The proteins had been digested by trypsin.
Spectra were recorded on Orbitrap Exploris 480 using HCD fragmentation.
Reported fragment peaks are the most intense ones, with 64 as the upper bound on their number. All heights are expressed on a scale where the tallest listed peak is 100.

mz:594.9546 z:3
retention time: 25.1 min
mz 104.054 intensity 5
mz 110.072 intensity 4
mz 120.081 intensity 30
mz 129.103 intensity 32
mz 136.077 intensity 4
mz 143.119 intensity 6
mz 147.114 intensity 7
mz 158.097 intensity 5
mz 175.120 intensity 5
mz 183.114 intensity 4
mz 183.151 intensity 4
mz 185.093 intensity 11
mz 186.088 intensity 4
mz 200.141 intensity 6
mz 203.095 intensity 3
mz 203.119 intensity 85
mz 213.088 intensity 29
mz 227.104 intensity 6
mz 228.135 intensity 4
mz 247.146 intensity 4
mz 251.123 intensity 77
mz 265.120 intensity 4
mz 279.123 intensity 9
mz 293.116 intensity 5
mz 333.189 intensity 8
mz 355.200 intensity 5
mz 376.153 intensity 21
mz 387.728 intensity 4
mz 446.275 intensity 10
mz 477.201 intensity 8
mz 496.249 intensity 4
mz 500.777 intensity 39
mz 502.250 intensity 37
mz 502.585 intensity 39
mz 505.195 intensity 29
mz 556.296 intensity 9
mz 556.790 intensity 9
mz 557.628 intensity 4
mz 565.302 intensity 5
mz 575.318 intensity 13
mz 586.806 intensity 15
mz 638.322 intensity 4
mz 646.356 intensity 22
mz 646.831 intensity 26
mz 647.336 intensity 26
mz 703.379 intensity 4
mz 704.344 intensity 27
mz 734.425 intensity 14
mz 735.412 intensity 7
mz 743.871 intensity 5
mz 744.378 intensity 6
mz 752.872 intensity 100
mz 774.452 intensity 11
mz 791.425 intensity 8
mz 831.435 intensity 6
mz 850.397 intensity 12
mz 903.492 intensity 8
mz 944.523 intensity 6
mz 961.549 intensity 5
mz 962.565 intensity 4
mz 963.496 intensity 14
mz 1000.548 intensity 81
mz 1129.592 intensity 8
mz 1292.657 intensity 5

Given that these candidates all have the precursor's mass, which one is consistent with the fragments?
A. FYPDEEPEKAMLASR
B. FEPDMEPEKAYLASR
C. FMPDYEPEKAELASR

FMPDYEPEKAELASR, candidate C.

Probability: 0.99
Peak identities: 175.120: y(1), 333.189: y(3), 446.275: y(4), 575.318: y(5), 646.356: y(6), 774.452: y(7), 387.728: y(7)(2+), 903.492: y(8), 1000.548: y(9), 500.777: y(9)(2+), 1129.592: y(10), 565.302: y(10)(2+), 1292.657: y(11), 646.831: y(11)(2+), 704.344: y(12)(2+), 752.872: y(13)(2+), 502.250: y(13)(3+), 556.296: y(10)-H2O(2+), 556.790: y(10)-NH3(2+), 638.322: y(11)-NH3(2+), 743.871: y(13)-H2O(2+), 251.123: a(2), 185.093: internal PD-CO, 200.141: internal KA, 213.088: internal PD, 227.104: internal EP, 265.120: internal YE-CO, 293.116: internal YE, 355.200: internal PEK, 376.153: internal PDY, 505.195: internal PDYE, 104.054: immonium M, 120.081: immonium F, 136.077: immonium Y, 502.585: y(13)(3+) 13C, 647.336: y(11)(2+) 13C, 744.378: y(13)-H2O(2+) 13C